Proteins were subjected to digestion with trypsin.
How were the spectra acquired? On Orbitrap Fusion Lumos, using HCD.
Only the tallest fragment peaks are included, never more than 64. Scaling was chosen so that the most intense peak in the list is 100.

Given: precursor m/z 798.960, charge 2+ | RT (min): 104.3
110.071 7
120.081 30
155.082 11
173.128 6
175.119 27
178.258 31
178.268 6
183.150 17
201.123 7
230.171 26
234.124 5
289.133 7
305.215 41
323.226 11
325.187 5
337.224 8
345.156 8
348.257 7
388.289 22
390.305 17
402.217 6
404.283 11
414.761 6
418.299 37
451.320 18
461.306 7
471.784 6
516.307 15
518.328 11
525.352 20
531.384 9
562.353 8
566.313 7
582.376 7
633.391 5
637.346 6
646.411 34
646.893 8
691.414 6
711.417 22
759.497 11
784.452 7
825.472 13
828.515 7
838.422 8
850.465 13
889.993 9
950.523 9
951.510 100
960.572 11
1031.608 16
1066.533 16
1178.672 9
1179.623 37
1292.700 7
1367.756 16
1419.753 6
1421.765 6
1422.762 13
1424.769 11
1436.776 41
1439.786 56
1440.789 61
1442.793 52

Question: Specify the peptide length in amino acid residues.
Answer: 11 amino acid residues.

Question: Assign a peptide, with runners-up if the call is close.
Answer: [+304.2071]-ILDLSNAFLMR
Reliability: 0.99
Other contenders: nothing close

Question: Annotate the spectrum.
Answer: immonium F at 120.081 | y1 at 175.119 | y2-NH3 at 289.133 | cleaved tag at 305.215 | a1 at 390.305 | y3-NH3 at 402.217 | b1 at 418.299 | b2 at 531.384 | y4 at 566.313 | y5 at 637.346 | b3 at 646.411 | b4 at 759.497 | b5-H2O at 828.515 | y7 at 838.422 | y8 at 951.510 | b6 at 960.572 | b7 at 1031.608 | y9 at 1066.533 | b8 at 1178.672 | y10 at 1179.623

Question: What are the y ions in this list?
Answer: y1, y4, y5, y7, y8, y9 and y10.

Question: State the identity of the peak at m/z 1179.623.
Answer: m/z 1179.623: y10, the last 10 residues (LDLSNAFLMR), charge 1+.